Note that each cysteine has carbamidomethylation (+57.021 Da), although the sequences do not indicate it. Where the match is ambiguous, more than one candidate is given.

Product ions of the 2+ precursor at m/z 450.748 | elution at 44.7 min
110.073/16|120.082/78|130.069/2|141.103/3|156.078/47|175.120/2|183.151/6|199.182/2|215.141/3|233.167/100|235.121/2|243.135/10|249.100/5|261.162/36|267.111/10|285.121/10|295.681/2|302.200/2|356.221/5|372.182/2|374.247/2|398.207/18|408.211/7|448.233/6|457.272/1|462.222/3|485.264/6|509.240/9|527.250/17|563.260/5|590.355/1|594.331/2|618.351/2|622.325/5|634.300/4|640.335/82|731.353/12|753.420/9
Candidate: FLLELEH
How sure: firm, 99%
Modifications: none | Molecular formula: C43H65N9O12 | Explained intensity: 87% | Cleavages seen: 6 of 6 | Neutral mass: 899.481 Da | Residues the ladder does not order: none
Identified fragments: 110.073 Imm-H, 120.082 Imm-F, 156.078 y1, 215.141 int. LE-CO, 233.167 a2, 243.135 int. LE, 261.162 b2, 267.111 y2-H2O, 285.121 y2, 356.221 int. LLE, 372.182 int. ELE, 374.247 b3, 398.207 y3, 485.264 int. LELE, 509.240 y4-H2O, 527.250 y4, 622.325 y5-H2O, 640.335 y5, 753.420 y6

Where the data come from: Source species: Homo sapiens. Peptides were fragmented with HCD.